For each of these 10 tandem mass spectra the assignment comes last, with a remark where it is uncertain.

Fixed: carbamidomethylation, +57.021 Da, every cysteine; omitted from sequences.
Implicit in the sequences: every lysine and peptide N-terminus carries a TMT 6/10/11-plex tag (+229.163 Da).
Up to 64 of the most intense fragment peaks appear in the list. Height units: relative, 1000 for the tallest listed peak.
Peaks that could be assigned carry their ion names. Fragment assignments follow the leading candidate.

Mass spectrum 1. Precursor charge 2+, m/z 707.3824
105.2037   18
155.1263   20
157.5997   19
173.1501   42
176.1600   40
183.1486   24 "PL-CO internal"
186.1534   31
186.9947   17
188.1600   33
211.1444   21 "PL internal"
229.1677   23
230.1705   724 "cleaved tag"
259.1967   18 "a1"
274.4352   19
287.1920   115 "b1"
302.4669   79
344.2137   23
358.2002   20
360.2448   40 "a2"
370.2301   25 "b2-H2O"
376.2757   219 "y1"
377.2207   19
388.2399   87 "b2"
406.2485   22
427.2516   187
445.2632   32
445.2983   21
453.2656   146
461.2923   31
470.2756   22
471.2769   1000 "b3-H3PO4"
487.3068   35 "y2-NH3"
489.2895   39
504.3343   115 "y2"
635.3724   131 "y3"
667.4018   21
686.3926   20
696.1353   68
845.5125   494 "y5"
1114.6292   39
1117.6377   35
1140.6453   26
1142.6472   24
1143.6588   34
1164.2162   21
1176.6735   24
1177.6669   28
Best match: GTT[Phospho]PLMQK
Match confidence: 0.98
Not ruled out: none close

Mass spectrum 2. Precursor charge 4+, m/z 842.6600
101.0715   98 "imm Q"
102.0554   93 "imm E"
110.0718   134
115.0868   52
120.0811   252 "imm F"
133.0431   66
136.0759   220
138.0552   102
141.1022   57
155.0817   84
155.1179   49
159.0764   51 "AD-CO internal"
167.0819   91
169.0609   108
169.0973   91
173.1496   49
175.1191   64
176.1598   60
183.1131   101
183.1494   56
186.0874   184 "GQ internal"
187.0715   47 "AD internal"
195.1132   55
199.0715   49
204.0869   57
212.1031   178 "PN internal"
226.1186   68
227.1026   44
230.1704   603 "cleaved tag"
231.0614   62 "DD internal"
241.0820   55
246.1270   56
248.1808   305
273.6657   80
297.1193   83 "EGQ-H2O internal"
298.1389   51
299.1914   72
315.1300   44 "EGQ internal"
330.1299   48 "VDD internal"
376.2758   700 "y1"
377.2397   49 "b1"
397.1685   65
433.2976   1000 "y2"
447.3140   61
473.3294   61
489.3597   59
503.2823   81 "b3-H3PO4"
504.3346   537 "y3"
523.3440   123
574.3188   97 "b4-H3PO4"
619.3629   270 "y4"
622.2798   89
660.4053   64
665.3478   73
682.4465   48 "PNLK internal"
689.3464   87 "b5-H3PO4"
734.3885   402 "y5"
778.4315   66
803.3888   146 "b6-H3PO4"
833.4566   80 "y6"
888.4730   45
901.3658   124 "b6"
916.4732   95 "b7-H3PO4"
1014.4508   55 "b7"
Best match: FGS[Phospho]ADNIPNLKDS[Phospho]LEEGQVDDAGK as its M+1 isotope
Match confidence: 0.95
Not ruled out: none close

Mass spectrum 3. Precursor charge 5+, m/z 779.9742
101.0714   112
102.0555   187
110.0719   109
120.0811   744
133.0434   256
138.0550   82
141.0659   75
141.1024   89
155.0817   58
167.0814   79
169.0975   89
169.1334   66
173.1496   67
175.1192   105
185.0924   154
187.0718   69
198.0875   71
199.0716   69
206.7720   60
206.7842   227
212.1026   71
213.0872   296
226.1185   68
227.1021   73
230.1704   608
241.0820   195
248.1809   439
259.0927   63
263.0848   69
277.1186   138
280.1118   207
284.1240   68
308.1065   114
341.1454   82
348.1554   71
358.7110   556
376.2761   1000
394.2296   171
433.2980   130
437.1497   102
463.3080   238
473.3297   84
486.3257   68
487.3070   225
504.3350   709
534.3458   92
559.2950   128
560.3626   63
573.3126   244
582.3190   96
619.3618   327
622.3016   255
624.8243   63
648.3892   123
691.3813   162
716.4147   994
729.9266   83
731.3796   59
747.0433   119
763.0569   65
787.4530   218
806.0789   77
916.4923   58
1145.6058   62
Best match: unidentified

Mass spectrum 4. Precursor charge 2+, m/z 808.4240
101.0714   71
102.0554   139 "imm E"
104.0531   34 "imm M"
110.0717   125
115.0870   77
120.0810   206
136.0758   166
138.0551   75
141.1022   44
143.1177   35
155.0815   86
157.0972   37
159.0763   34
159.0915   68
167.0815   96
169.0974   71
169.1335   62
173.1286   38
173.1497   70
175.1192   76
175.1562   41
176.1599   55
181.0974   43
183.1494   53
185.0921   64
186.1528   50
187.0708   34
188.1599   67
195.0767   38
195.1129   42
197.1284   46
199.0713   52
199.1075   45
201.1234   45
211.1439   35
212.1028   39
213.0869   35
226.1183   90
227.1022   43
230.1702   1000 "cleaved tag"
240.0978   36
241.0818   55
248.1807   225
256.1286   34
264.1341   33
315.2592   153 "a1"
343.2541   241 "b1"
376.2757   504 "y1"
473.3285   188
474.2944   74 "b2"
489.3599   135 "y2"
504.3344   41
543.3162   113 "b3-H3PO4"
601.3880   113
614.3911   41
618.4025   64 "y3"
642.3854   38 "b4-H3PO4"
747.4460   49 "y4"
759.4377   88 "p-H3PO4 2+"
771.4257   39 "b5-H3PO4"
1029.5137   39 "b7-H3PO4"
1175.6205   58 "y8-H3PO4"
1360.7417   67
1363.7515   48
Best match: LMS[Phospho]VEEELK
Match confidence: 0.99
Not ruled out: none close

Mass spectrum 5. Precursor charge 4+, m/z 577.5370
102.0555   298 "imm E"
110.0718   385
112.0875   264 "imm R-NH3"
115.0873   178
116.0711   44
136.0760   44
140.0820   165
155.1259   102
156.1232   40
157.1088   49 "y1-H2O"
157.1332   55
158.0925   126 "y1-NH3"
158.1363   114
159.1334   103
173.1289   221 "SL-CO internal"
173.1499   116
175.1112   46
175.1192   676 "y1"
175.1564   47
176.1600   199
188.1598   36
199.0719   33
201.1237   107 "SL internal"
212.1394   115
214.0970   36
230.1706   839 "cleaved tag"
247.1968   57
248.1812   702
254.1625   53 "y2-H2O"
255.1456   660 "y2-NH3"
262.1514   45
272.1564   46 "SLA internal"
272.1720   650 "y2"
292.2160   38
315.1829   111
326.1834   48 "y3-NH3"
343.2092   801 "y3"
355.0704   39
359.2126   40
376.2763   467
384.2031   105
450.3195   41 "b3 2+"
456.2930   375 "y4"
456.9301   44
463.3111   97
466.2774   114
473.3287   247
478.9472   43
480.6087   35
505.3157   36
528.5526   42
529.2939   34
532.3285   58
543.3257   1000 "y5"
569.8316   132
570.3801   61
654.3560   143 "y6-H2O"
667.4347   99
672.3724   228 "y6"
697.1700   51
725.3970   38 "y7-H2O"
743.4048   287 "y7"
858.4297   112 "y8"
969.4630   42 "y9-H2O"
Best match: RKRSS[Phospho]S[Phospho]EDAESLAPR
Match confidence: 0.35
Not ruled out: RKRS[Phospho]S[Phospho]SEDAESLAPR (0.30); RKRS[Phospho]SS[Phospho]EDAESLAPR (0.30)
The peaks do not settle the modification site.

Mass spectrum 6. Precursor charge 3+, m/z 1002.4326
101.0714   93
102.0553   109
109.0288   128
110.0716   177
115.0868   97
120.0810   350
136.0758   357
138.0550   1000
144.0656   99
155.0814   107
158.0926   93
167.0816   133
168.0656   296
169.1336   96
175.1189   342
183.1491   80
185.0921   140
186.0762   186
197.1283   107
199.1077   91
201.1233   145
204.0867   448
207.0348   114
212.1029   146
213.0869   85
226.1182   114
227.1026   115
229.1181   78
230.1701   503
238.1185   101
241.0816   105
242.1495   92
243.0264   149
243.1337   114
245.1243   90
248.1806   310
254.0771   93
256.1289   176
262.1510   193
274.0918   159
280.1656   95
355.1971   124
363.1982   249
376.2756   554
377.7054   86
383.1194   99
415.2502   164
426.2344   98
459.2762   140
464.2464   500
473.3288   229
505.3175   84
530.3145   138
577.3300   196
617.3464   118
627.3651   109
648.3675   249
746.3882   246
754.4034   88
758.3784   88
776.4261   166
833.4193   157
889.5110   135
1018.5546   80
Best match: no peptide assigned

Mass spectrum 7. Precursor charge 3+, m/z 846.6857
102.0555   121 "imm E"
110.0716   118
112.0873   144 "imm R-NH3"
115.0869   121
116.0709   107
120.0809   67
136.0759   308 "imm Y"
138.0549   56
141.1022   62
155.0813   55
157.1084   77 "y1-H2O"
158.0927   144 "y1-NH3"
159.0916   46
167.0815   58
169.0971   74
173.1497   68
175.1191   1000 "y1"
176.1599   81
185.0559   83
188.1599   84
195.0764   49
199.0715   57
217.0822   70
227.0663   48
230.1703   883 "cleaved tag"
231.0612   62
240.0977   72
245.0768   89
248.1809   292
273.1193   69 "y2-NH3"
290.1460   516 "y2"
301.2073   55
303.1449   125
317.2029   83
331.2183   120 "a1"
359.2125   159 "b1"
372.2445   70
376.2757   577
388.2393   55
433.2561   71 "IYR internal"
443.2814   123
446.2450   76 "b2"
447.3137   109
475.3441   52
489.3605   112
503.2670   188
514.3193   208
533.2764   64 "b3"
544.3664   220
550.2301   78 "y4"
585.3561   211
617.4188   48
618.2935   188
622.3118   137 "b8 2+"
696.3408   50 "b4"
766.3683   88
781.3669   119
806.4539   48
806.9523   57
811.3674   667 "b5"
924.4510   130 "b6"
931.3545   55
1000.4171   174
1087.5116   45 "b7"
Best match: ESSYDIYRVPSS[Phospho]QS[Phospho]MEDR
Match confidence: 0.35
Not ruled out: ESSYDIYRVPS[Phospho]SQS[Phospho]MEDR (0.35); ESSYDIYRVPS[Phospho]S[Phospho]QSMEDR (0.30)
The peaks do not settle the modification site.

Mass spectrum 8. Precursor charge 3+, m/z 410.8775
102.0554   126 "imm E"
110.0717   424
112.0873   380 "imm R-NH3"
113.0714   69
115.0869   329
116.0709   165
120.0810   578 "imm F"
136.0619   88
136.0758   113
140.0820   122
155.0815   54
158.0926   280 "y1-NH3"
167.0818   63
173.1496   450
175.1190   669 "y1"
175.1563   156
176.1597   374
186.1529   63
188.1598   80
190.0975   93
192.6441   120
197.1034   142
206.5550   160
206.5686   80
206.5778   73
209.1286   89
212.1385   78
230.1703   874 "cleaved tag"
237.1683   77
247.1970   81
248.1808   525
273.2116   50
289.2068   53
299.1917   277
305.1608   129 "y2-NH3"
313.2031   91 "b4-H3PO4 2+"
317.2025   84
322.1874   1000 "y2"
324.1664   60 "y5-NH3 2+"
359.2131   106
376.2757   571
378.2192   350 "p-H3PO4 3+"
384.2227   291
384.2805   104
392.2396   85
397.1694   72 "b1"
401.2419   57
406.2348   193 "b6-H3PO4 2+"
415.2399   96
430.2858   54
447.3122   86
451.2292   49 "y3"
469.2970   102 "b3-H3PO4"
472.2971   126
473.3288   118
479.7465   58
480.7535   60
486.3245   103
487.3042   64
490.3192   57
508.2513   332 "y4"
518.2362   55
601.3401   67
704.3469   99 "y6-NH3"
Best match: S[Phospho]LGRGEFR
Match confidence: 0.99
Not ruled out: none close

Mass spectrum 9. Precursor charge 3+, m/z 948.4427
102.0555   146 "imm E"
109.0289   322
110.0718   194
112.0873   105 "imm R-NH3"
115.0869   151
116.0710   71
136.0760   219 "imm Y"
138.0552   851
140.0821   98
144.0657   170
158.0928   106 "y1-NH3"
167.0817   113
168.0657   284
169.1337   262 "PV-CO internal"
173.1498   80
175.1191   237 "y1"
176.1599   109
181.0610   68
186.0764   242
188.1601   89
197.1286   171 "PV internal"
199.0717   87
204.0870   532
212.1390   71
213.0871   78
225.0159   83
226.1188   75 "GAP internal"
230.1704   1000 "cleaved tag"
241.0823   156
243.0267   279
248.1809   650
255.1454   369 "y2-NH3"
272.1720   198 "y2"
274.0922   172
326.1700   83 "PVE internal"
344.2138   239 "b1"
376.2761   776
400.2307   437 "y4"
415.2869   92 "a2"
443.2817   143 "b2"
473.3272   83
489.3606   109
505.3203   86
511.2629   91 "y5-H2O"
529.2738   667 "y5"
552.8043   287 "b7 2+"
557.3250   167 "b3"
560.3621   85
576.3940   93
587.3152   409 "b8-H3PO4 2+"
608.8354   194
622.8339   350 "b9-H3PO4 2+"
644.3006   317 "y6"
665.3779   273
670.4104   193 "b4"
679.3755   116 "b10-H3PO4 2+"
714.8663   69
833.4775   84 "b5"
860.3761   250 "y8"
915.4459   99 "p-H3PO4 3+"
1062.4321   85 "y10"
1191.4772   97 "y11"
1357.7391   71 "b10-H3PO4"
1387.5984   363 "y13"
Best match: NVNIYRDS[Phospho]AIPVESDTDDEGAPR as its M+1 isotope
Match confidence: 0.99
Not ruled out: none close

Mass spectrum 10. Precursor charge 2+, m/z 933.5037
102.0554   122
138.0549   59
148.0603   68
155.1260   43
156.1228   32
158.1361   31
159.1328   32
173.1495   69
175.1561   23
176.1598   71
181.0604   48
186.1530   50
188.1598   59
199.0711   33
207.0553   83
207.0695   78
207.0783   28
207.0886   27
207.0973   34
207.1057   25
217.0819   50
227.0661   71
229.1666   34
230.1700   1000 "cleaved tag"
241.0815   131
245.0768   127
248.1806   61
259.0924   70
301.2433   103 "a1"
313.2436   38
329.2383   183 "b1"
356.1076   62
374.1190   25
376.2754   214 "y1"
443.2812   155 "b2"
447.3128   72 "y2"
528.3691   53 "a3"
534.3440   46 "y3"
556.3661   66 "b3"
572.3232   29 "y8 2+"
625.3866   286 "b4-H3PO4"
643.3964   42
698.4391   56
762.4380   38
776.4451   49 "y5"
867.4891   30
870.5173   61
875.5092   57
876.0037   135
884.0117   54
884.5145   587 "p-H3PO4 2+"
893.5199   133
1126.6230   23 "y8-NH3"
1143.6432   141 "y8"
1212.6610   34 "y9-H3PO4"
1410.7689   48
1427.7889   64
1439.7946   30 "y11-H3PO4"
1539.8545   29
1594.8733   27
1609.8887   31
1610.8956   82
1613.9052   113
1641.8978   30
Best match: VNLS[Phospho]PNRNQSAK
Match confidence: 0.99
Not ruled out: none close

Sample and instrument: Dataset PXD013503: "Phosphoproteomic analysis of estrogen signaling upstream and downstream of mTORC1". The sample under study is from Homo sapiens. These spectra were measured on Q Exactive.